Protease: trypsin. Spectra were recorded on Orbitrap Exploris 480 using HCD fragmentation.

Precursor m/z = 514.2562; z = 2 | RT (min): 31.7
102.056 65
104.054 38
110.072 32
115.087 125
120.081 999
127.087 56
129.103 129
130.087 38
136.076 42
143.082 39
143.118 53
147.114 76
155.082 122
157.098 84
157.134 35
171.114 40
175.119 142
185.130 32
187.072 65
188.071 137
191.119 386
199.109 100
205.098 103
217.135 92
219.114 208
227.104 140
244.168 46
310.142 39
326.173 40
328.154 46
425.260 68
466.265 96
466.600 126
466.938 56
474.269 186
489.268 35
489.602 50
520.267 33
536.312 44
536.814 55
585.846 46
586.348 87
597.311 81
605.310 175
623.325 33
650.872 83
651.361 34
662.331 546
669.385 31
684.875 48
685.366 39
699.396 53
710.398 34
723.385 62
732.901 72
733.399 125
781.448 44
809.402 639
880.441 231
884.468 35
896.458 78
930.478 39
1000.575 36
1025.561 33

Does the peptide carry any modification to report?
No modification to report.

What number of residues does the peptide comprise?
Residues: 9.

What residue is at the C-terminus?
Arginine (R).

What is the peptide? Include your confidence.
* FAFGMGIER: 99%

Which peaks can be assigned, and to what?
120.081 = immonium F, 809.402 = y7, 662.331 = y6, 191.119 = a2, 880.441 = y8, 219.114 = b2, 474.269 = y4, 605.310 = y5, 175.119 = y1, 205.098 = int. FG, 102.056 = immonium E, 143.118 = int. GI-CO, 171.114 = int. GI, 104.054 = immonium M

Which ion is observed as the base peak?
m/z 120.081 is immonium F: the immonium ion of phenylalanine.

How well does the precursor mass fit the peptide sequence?
We calculate m/z 514.2551, so the error is +2.1 ppm.

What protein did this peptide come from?
Phenylalanine--tRNA ligase alpha subunit (pheS, A0A6N7ITF7, Desulfofundulus thermobenzoicus), residues 307 to 315 (not unique: other genes encoding it, 1).

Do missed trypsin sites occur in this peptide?
Zero.